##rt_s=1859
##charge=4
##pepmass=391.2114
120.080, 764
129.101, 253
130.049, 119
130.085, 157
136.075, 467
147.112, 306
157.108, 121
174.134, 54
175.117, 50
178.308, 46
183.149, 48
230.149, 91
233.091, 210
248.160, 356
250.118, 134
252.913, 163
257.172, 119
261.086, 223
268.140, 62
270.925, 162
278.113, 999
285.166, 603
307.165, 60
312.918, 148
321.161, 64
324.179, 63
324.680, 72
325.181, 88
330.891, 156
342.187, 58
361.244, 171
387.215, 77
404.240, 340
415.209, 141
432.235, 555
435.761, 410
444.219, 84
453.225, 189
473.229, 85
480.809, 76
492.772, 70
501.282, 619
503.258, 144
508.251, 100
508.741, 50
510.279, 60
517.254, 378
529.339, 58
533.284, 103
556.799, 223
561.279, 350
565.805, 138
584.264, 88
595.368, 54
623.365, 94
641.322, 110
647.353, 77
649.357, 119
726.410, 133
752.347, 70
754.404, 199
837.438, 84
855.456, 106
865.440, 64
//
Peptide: RQFEMGRQPALTK 99%
PTMs: none
Error: -1.9 ppm
Matched intensity: 58%
Neutral mass: 1560.816 Da
Residues whose order the peaks leave open: R1-Q2, G6-R7, P9-A10
Labelled peaks: 120.080 (Imm-F) | 129.101 (y(1)-H2O) | 130.085 (y(1)-NH3) | 147.112 (y(1)) | 230.149 (y(2)-H2O) | 248.160 (y(2)) | 257.172 (a(2)) | 268.140 (b(2)-NH3) | 285.166 (b(2)) | 342.187 (int(GRQ)) | 361.244 (y(3)) | 404.240 (a(3)) | 415.209 (b(3)-NH3) | 432.235 (b(3)) | 435.761 (y(8)²⁺) | 444.219 (b(7)-H2O²⁺) | 453.225 (b(7)²⁺) | 473.229 (int(MGRQ)) | 492.772 (y(9)-NH3²⁺) | 501.282 (y(9)²⁺) | 508.251 (b(8)-H2O²⁺) | 508.741 (b(8)-NH3²⁺) | 517.254 (b(8)²⁺) | 529.339 (y(5)) | 533.284 (a(4)) | 556.799 (y(10)-H2O²⁺) | 561.279 (b(4)) | 565.805 (y(10)²⁺)

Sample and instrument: Organisms in this study: Yarrowia lipolytica and Rhodotorula toruloides. Conditions of this sample: strain: IFO0880; material: cells; method: label-free data-dependent acquisition, Orbitrap Fusion Lumos. The digestion used trypsin. Precursors were fragmented using HCD.